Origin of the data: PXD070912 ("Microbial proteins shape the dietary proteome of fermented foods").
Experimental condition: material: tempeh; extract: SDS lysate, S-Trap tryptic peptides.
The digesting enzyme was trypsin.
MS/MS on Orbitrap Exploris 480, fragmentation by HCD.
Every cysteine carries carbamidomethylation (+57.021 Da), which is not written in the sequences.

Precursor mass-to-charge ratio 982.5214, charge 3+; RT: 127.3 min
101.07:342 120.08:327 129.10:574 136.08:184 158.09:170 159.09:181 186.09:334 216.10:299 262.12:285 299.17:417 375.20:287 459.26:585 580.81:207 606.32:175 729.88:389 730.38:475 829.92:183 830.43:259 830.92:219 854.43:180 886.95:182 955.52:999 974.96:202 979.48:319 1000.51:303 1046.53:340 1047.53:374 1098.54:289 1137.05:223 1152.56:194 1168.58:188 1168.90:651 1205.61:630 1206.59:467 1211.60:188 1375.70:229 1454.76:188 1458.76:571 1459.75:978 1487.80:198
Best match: NFLAGSKDNVISQIPSQVQELAFPGSAK
Estimated confidence: 90%
Chemical formula: C131H209N35O42
Error: +4.4 ppm
Bond coverage: 7 of 27
Stretches of unproven order: N1-F2, A4-V10, I11-I14, P15-V18, Q19-A22, P24-K28
Fragment matches: Q immonium at 101.07 | F immonium at 120.08 | y1-H2O at 129.10 | int. AGS at 216.10 | b2 at 262.12 | b3 at 375.20 | y5 at 459.26 | y6 at 606.32 | y14²⁺ at 729.88 | y14²⁺ iso1 at 730.38 | b10 at 1046.53 | y10 at 1047.53 | y14 at 1458.76 | b14 at 1487.80